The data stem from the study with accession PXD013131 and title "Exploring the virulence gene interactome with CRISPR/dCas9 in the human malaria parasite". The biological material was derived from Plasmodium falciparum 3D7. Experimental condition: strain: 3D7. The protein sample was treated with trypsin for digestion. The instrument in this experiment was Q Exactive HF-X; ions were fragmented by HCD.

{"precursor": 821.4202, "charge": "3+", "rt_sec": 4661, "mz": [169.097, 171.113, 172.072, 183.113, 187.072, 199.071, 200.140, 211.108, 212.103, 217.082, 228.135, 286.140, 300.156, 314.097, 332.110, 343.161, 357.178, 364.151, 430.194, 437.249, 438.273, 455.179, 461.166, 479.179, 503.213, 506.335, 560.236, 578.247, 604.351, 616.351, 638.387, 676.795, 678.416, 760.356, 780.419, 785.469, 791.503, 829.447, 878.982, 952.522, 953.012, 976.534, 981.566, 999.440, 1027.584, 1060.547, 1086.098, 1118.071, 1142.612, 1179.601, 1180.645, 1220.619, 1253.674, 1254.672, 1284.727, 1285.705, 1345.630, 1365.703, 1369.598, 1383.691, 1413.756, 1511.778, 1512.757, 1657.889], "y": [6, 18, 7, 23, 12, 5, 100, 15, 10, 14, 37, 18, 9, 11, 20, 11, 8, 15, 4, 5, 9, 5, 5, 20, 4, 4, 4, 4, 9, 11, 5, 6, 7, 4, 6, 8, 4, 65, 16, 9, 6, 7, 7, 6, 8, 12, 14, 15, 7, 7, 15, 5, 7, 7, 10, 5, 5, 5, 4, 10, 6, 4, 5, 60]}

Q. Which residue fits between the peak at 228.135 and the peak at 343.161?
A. The match is aspartate (D): gap 115.026, residue mass 115.027.

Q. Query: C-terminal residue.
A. Lysine, symbol K.

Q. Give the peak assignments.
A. 438.273 -> y3; 638.387 -> y5; 785.469 -> y6; 1027.584 -> y8; 1284.727 -> y10; 1413.756 -> y11; 1657.889 -> y13; 829.447 -> y13^2+; 878.982 -> y14^2+; 952.522 -> y15^2+; 1060.547 -> y17^2+; 1118.071 -> y18^2+; 228.135 -> b2; 343.161 -> b3; 430.194 -> b4; 211.108 -> b2-NH3; 200.140 -> a2; 199.071 -> int(SE-H2O); 217.082 -> int(SE); 314.097 -> int(DSE-H2O); 332.110 -> int(DSE); 364.151 -> int(SEF); 479.179 -> int(DSEF); 503.213 -> int(PFEE); 760.356 -> int(PFEEKE)

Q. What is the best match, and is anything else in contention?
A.
- NLDSEFVPFEEKEIFSLYKK 99%

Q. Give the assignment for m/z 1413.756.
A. The ion y11 accounts for m/z 1413.756: the last 11 residues (EEKEIFSLYKK), charge 1+.